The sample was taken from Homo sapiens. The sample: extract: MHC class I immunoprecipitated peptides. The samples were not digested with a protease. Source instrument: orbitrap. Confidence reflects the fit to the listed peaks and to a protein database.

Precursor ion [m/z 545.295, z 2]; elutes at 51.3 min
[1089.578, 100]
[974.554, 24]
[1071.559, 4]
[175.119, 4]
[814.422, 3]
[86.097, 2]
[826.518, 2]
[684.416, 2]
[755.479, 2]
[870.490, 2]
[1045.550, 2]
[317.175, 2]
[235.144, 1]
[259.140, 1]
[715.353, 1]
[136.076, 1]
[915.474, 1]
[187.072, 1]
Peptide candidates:
* DSWRGLVTR - 99%
Modifications: none; Theoretical neutral mass: 1088.5727 Da; Bond coverage: 4 of 8; Taxon: Homo sapiens; Observed mass: 1088.575 Da; Residues whose order the peaks leave open: S2-L6
What each peak is: 1089.58 is parent, 974.55 is y8, 175.12 is y1, 814.42 is b7, 86.10 is immonium L/I, 684.42 is y6-NH3, 870.49 is y7-NH3, 259.14 is y2-NH3, 715.35 is b6, 915.47 is b8